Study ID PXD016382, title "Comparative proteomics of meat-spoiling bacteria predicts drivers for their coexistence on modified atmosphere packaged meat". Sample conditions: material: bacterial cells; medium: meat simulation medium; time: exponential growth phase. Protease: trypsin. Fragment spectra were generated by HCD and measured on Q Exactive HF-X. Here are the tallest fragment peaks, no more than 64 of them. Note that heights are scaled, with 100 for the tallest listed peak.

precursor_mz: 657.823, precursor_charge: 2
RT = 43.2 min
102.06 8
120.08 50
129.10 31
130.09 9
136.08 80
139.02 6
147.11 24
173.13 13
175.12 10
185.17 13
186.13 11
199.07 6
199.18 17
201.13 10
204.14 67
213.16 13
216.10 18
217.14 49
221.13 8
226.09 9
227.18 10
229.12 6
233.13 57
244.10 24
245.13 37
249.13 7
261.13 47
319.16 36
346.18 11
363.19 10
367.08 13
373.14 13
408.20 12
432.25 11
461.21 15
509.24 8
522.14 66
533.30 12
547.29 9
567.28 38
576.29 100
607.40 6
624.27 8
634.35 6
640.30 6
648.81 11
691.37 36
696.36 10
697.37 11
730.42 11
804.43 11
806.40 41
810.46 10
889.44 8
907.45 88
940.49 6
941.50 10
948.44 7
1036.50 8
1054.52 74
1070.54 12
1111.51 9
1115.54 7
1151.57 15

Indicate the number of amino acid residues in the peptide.
It has 12 residues.

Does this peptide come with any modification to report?
Nope.

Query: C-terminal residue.
Lysine, i.e. K.

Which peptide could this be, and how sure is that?
YPFTDGTTIDGK [99%]

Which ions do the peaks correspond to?
imm(F)	120.08
y1-H2O	129.10
y1-NH3	130.09
imm(Y)	136.08
y1	147.11
y2-H2O	186.13
internal-ID-CO	201.13
y2	204.14
internal-PF-CO	217.14
internal-FT-CO	221.13
internal-ID	229.12
a2	233.13
internal-PF	245.13
internal-FT	249.13
b2	261.13
y3	319.16
internal-PFT	346.18
b3	408.20
y4	432.25
internal-PFTD	461.21
b4	509.24
y5	533.30
y11-H2O++	567.28
y11++	576.29
b5	624.27
y6	634.35
p-H2O++	648.81
y7	691.37
y8	806.40
y9-H2O	889.44
y9	907.45
y10-H2O	1036.50
y10	1054.52
b10	1111.51
y11	1151.57

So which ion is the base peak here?
Ion: y11++. m/z: 576.29. Corresponds to the last 11 residues (PFTDGTTIDGK), charge 2+.

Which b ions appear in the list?
b2, b3, b4, b5 and b10.